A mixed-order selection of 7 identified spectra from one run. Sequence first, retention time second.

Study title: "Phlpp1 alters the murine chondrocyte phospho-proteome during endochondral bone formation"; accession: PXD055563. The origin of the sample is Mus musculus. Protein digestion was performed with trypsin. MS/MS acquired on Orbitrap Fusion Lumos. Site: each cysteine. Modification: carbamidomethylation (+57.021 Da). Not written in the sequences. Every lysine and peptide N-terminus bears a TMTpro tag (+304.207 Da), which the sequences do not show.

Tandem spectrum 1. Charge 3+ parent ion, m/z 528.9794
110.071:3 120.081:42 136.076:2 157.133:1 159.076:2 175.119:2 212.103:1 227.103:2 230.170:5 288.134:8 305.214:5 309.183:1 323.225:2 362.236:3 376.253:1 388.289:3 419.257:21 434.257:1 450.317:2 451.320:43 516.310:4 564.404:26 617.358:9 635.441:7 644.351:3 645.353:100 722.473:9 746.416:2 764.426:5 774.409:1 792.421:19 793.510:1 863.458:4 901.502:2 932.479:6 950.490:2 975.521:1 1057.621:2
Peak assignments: 451.32 is y1 +K; 564.40 is y2 +L; 635.44 is y3 +A; 722.47 is y4 +S; 793.51 is y5 +A; 362.24 is b1 +G; 419.26 is b2 +G; 516.31 is b3 +P; 645.35 is b4 +E; 792.42 is b5 +F; 863.46 is b6 +A; 950.49 is b7 +S; 774.41 is b5-H2O; 932.48 is b7-H2O; 617.36 is a4; 764.43 is a5; 159.08 is AS internal; 227.10 is PE internal; 120.08 is imm. F; 305.21 is cleaved tag
Peptide: GGPEFASALK
How sure: 0.99
RT (min): 79.0

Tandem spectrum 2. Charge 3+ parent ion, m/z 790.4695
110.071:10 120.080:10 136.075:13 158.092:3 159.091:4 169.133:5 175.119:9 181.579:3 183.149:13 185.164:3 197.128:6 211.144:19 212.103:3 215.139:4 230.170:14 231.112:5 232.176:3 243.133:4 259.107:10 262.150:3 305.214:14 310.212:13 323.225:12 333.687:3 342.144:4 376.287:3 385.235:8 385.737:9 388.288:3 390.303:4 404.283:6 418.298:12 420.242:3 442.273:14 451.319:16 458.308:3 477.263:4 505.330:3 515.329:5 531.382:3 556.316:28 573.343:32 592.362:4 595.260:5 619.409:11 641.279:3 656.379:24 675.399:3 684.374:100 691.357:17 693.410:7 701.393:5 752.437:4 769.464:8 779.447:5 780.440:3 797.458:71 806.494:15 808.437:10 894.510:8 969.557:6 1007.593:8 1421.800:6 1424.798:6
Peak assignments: 451.32 is y1 +K; 619.41 is y3 +PA; 310.21 is y3²⁺; 418.30 is b1 +I; 505.33 is b2 +S; 592.36 is b3 +S; 693.41 is b4 +T; 806.49 is b5 +L; 969.56 is b6 +Y; 675.40 is b4-H2O; 390.30 is a1; 136.08 is imm. Y; 305.21 is cleaved tag
Peptide: ISSTLYQATAPVLTPAK
How sure: 0.99
RT (min): 102.5

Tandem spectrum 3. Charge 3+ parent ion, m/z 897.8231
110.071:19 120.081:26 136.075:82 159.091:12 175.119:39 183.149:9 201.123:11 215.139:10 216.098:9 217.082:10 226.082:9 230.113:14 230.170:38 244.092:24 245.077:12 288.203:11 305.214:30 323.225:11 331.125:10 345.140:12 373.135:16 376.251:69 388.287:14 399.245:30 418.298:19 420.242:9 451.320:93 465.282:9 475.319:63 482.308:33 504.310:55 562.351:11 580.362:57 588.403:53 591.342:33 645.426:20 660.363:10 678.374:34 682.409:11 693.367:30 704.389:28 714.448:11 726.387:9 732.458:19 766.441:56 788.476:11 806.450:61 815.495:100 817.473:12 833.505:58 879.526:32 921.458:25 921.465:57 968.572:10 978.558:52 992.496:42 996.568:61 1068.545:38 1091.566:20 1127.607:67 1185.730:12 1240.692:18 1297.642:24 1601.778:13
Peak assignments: 451.32 is y1 +K; 580.36 is y2 +E; 766.44 is y3 +W; 879.53 is y4 +L; 726.39 is y9²⁺; 376.25 is b1 +A; 475.32 is b2 +V; 588.40 is b3 +I; 645.43 is b4 +G; 732.46 is b5 +S; 833.51 is b6 +T; 996.57 is b7 +Y; 1127.61 is b8 +M; 1240.69 is b9 +L; 562.35 is y2-H2O; 921.47 is y12-NH3²⁺; 714.45 is b5-H2O; 815.50 is b6-H2O; 978.56 is b7-H2O; 968.57 is a7; 215.14 is LT internal; 216.10 is QD-CO internal; 217.08 is DE-CO internal; 230.11 is TQ internal; 244.09 is QD internal; 245.08 is DE internal; 345.14 is TQD internal; 373.14 is QDE internal; 136.08 is imm. Y; 159.09 is imm. W; 305.21 is cleaved tag
Peptide: AVIGSTYMLTQDEVLWEK
How sure: 0.99
Apparently also in the isolation window: AQSSQDAVSSMNLFDLGGQYLR (3+), giving 175.12 is y1; 288.20 is y2; 504.31 is b2; 591.34 is b3; 678.37 is b4; 693.37 is y6; 806.45 is y7; 921.46 is b6; 992.50 is b7; 1068.55 is y9; 1091.57 is b8
RT (min): 114.7

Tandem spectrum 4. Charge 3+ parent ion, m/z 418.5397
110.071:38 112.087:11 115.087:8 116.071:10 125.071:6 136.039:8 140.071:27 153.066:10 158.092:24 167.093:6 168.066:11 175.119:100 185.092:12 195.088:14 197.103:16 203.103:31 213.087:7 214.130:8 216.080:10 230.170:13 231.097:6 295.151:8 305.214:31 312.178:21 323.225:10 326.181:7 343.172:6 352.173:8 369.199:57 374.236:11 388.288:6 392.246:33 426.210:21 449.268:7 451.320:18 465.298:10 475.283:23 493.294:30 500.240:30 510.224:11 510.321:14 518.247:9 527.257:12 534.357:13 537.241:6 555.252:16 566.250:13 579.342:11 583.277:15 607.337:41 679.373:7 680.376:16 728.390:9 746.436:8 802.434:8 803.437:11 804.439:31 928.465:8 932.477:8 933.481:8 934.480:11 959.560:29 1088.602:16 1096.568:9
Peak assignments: 175.12 is y1 +R; 312.18 is y2 +H; 369.20 is y3 +G; 500.24 is y4 +M; 392.25 is b1 +S; 493.29 is b2 +T; 607.34 is b3 +N; 158.09 is y1-NH3; 295.15 is y2-NH3; 352.17 is y3-NH3; 583.28 is y5-CH4SO; 475.28 is b2-H2O; 465.30 is a2; 579.34 is a3; 167.09 is GH-CO internal; 195.09 is GH internal; 110.07 is imm. H; 112.09 is imm. R-NH3; 305.21 is cleaved tag
Peptide: STNM(ox)MGHR
How sure: 0.95
RT (min): 17.1

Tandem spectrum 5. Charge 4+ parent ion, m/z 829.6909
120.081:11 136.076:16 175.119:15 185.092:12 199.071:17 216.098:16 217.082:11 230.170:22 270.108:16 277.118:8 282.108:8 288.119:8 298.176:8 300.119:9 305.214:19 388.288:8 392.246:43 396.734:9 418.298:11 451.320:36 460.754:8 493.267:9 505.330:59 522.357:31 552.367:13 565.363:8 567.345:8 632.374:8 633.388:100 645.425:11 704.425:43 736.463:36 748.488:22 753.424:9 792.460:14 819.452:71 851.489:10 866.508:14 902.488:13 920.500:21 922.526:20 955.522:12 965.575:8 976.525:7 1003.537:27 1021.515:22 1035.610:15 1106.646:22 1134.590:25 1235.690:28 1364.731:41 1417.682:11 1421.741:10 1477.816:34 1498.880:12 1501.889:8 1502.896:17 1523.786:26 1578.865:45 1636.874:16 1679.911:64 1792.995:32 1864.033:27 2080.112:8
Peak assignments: 175.12 is y1 +R; 736.46 is y3 +KE; 851.49 is y4 +D; 922.53 is y5 +A; 1035.61 is y6 +L; 1106.65 is y7 +A; 1235.69 is y8 +E; 1364.73 is y9 +E; 1477.82 is y10 +L; 1578.87 is y11 +T; 1679.91 is y12 +T; 1793.00 is y13 +L; 1864.03 is y14 +A; 2080.11 is y16 +DT; 392.25 is b1 +S; 505.33 is b2 +L; 633.39 is b3 +Q; 704.43 is b4 +A; 819.45 is b5 +D; 920.50 is b6 +T; 902.49 is b6-H2O; 1003.54 is b7-H2O; 199.07 is DT-H2O internal; 216.10 is TN internal; 217.08 is DT internal; 270.11 is ADT-H2O internal; 288.12 is ADT internal; 305.21 is cleaved tag
Peptide: SLQADTTNTDTALTTLEEALADKER
How sure: 0.99
RT (min): 115.7

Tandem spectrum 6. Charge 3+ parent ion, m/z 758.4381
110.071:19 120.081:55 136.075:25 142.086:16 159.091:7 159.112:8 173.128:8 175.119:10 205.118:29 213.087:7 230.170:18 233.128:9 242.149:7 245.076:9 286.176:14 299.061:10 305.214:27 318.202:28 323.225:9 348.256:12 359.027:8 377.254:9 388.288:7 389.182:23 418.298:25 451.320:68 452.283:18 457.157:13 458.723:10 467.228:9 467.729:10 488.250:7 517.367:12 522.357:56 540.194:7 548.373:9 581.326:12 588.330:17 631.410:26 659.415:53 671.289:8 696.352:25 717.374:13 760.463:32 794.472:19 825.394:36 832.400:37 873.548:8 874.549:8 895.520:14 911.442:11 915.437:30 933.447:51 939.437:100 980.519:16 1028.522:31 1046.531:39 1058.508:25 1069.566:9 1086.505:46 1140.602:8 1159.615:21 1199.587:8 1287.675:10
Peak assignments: 451.32 is y1 +K; 522.36 is y2 +A; 659.42 is y3 +H; 760.46 is y4 +T; 873.55 is y5 +L; 588.33 is b3 +APD; 717.37 is b4 +E; 832.40 is b5 +D; 933.45 is b6 +T; 1046.53 is b7 +L; 1159.62 is b8 +I; 1287.68 is b9 +Q; 915.44 is b6-H2O; 1028.52 is b7-H2O; 348.26 is a1; 457.16 is PDED internal; 671.29 is PDEDTL internal; 110.07 is imm. H; 305.21 is cleaved tag; 874.55 is y5 13C
Peptide: APDEDTLIQLLTHAK
How sure: 0.99
RT (min): 116.7

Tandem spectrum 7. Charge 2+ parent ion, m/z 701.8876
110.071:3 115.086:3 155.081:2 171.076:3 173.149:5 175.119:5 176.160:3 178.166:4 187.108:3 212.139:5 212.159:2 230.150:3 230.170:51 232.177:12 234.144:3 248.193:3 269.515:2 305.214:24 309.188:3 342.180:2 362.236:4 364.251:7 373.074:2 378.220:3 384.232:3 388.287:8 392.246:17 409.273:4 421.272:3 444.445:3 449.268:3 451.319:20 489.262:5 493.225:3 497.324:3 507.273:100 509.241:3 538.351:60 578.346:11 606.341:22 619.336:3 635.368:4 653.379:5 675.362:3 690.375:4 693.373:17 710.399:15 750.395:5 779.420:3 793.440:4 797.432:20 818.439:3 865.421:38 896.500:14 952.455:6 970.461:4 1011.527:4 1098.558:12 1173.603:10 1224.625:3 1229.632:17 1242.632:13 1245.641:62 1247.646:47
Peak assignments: 451.32 is y1 +K; 538.35 is y2 +S; 653.38 is y3 +D; 710.40 is y4 +G; 797.43 is y5 +S; 896.50 is y6 +V; 1011.53 is y7 +D; 392.25 is b1 +S; 507.27 is b2 +D; 606.34 is b3 +V; 693.37 is b4 +S; 750.40 is b5 +G; 865.42 is b6 +D; 952.46 is b7 +S; 635.37 is y3-H2O; 779.42 is y5-H2O; 489.26 is b2-H2O; 675.36 is b4-H2O; 364.25 is a1; 578.35 is a3; 187.11 is VS internal; 305.21 is cleaved tag
Peptide: SDVSGDSK
How sure: 0.99
RT (min): 35.5